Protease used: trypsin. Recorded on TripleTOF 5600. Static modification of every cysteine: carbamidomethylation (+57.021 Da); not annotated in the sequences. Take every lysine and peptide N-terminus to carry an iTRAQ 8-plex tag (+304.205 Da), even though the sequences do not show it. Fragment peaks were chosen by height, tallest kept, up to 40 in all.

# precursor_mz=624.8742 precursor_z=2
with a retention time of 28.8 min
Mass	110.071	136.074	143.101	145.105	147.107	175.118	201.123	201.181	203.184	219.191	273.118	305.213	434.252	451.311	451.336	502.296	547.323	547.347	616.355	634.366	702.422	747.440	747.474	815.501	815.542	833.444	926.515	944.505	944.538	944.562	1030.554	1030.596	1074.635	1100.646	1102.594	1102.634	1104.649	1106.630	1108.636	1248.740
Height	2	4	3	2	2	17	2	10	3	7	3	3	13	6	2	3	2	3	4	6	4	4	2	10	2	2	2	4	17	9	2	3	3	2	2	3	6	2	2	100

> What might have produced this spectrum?
- ELSILVDR (prob. 0.99)

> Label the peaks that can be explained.
m/z 175.118: y1 +R
m/z 502.296: y4 +LVD
m/z 702.422: y6 +SI
m/z 815.501: y7 +L
m/z 434.252: b1 +E
m/z 547.347: b2 +L
m/z 634.366: b3 +S
m/z 1074.635: b7
m/z 273.118: y2-17
m/z 616.355: p-17^2
m/z 1248.740: p
m/z 305.213: whole tag

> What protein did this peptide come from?
Alpha-mannosidase (Ahy_B08g089041, A0A444XWI3), residues 830 to 837; number of other genes with the same peptide: 1.

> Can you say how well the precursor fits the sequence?
Error in ppm: -4.3 (calculated m/z 624.8769).